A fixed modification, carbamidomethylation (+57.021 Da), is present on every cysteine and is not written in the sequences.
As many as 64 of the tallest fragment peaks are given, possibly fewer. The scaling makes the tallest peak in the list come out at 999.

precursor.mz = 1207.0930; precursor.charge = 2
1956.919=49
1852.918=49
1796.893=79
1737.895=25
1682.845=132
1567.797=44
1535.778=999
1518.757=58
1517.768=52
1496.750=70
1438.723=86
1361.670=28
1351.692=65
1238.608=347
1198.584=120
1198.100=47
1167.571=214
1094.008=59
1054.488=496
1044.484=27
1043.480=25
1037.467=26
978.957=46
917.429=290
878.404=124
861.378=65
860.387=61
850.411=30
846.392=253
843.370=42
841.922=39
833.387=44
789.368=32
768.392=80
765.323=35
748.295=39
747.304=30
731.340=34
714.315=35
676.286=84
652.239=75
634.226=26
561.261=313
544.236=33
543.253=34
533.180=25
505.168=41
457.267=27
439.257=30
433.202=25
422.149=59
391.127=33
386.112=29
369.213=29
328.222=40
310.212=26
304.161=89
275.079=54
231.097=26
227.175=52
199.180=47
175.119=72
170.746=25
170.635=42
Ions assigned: 175.119 -> y1, 199.180 -> a2, 227.175 -> b2, 231.097 -> int. TE, 275.079 -> int. CN, 304.161 -> y2, 310.212 -> b3-H2O, 328.222 -> b3, 369.213 -> int. PSIA, 391.127 -> int. TEC, 422.149 -> int. CNF, 433.202 -> y3, 439.257 -> b4-H2O, 457.267 -> b4, 505.168 -> int. TECN, 543.253 -> y4-H2O, 544.236 -> y4-NH3, 561.261 -> y4, 676.286 -> y5, 714.315 -> b6-NH3, 731.340 -> b6, 768.392 -> y14^2, 789.368 -> y6, 841.922 -> y15^2, 846.392 -> y7, 850.411 -> a7, 860.387 -> b7-H2O, 861.378 -> b7-NH3, 878.404 -> b7, 917.429 -> y8, 978.957 -> y17^2, 1037.467 -> y9-NH3, 1043.480 -> y18^2, 1044.484 -> b9-H2O, 1054.488 -> y9, 1094.008 -> y19^2, 1167.571 -> y10, 1198.584 -> parent-NH3^2, 1238.608 -> y11, 1351.692 -> y12, 1438.723 -> y13, 1496.750 -> b13, 1517.768 -> y14-H2O, 1518.757 -> y14-NH3, 1535.778 -> y14, 1567.797 -> b14, 1682.845 -> y15, 1737.895 -> b16, 1796.893 -> y16, 1852.918 -> b17, 1956.919 -> y17
Interpretation: LLTECNFPSIAIHAGLDQEER (confidence 0.99)
Mods: only the fixed ones | Calculated monoisotopic mass: 2412.1744 Da | Precursor mass error: -1.2 ppm | Explained intensity: 91% | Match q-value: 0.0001 | Species: Toxoplasma gondii | Order not shown by the fragments: none

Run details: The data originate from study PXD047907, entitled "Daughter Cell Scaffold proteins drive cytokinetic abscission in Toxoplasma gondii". The sample was taken from Toxoplasma gondii GT1. Sample conditions: material: tachyzoites. The proteins had been digested by trypsin. Measured on Q Exactive.